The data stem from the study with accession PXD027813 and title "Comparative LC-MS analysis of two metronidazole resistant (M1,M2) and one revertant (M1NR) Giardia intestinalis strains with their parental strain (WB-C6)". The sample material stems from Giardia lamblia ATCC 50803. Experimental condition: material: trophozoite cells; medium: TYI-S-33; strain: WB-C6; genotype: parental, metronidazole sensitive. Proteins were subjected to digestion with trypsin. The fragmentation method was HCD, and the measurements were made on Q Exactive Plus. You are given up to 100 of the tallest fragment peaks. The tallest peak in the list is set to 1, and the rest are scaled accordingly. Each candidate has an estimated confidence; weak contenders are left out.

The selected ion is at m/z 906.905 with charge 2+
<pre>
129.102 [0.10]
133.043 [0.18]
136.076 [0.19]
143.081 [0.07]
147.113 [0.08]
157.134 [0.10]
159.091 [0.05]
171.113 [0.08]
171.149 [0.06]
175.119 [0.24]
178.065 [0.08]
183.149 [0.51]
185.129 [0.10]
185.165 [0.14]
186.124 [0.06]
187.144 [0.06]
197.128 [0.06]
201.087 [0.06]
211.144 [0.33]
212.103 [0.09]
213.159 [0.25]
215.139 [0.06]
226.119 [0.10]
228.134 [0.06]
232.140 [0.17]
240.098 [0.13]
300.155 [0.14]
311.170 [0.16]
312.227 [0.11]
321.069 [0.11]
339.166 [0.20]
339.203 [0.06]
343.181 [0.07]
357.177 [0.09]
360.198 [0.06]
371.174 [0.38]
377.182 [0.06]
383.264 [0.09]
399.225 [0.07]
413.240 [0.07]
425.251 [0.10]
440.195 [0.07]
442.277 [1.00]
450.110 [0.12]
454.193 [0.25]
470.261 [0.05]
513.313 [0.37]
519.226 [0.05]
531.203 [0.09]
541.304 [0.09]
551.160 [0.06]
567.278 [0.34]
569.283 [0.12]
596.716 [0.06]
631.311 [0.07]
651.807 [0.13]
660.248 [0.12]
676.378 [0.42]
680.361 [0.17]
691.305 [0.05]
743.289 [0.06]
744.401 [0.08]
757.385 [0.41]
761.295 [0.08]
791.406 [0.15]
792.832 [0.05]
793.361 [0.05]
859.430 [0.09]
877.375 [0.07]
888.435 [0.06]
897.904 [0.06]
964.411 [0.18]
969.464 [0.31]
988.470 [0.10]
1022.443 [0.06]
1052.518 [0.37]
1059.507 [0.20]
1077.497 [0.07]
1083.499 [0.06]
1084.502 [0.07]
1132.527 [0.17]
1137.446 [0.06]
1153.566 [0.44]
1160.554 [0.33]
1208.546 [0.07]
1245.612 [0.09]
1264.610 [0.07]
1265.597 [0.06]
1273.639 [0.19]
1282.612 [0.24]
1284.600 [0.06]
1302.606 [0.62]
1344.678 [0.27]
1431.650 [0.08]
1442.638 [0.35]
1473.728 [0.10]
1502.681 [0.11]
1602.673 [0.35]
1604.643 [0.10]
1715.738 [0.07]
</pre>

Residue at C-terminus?
Arginine, i.e. R.

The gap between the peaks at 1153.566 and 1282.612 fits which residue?
A residue mass of 129.043, that of glutamate (E), matches the observed gap of 129.046.

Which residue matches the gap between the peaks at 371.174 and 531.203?
Peak-to-peak difference 160.029; matches cysteine (C) with carbamidomethylation, residue mass 160.031.

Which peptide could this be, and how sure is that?
PLC[Carbamidomethyl]C[Carbamidomethyl]ETFNDYAPLGR [secure]

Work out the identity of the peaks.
{"y_1+": 175.119, "y_2+": 232.140, "y_4+": 442.277, "y_5+": 513.313, "y_6+": 676.378, "y_7+": 791.406, "y_9+": 1052.518, "y_10+": 1153.566, "y_11+": 1282.612, "y_12+": 1442.638, "y_13+": 1602.673, "y_14+": 1715.738, "b_2+": 211.144, "b_3+": 371.174, "b_4+": 531.203, "b_5+": 660.248, "b_6+": 761.295, "b_9+": 1137.446, "y_4-NH3+": 425.251, "y_13-H2O++": 792.832, "b_6-H2O+": 743.289, "a_2+": 183.149, "a_3+": 343.181, "p-H2O++": 897.904, "internal LG": 171.113, "internal C[Carbamidomethyl]C[Carbamidomethyl]": 321.069, "internal APLG": 339.203, "internal C[Carbamidomethyl]C[Carbamidomethyl]E": 450.110, "internal C[Carbamidomethyl]C[Carbamidomethyl]ET": 551.160, "imm. C(cam)": 133.043, "imm. Y": 136.076}

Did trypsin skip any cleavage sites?
No, none.

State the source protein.
Elongation factor 1-alpha (GL50803_00112304, A8BVR3, Giardia intestinalis), residues 398 to 412.